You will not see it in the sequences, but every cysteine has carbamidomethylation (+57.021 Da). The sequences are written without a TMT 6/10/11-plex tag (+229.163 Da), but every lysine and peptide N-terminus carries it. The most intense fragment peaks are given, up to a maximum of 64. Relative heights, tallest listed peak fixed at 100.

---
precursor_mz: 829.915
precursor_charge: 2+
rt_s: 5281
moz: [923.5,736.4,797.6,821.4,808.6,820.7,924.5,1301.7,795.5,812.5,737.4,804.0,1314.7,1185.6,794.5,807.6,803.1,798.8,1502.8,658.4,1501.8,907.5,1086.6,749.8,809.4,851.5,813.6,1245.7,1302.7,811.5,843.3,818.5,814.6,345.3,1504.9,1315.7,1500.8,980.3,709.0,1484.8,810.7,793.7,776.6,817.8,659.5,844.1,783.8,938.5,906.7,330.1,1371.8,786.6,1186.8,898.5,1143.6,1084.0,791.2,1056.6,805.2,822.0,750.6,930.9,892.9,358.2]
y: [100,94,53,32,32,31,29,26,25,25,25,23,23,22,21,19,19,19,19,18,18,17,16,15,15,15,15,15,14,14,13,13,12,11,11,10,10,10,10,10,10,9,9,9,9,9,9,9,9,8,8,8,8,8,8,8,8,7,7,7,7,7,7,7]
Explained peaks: y(3) +GLR = 345.3, y(6) +YVE = 736.4, y(7) +D = 851.5, y(9) +YE = 1143.6, y(11) +GT = 1301.7, b(1) +Q = 358.2, b(5) = 808.6, b(6) +D = 923.5, b(7) +Y = 1086.6, b(8) +V = 1185.6, b(9) +E = 1314.7, b(10) +G = 1371.8, b(11) +L = 1484.8, precursor-H2O^2 = 821.4, y(6) 13C = 737.4, b(5) 13C = 809.4, b(6) 13C = 924.5, y(11) 13C = 1302.7, b(9) 13C = 1315.7
Potential peptides:
1. QGTYEDYVEGLR (0.99)
PTMs: only the fixed ones; Elemental formula: C70[13C]4H112N17[15N]O25; Source protein: Myosin light polypeptide 6 (MYL6, P60660); Residues: 83-94; Taxon: Homo sapiens; Specificity: one end was not made by the enzyme; Stretches of unproven order: G2-T3, Y4-E5

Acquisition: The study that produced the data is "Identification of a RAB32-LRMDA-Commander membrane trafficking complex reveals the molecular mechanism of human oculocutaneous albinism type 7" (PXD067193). Species of origin: Homo sapiens. Sample details: material: GFP-trap pulldown from cultured cells; treatment: GFP-trap pull-down; method: TMT 10plex, high-pH fractionated, SPS-MS3, Proteome Discoverer result file. Proteins were proteolysed with trypsin. Tandem mass spectra were obtained by CID. Fragments were measured at unit resolution, so match them within 0.5 m/z.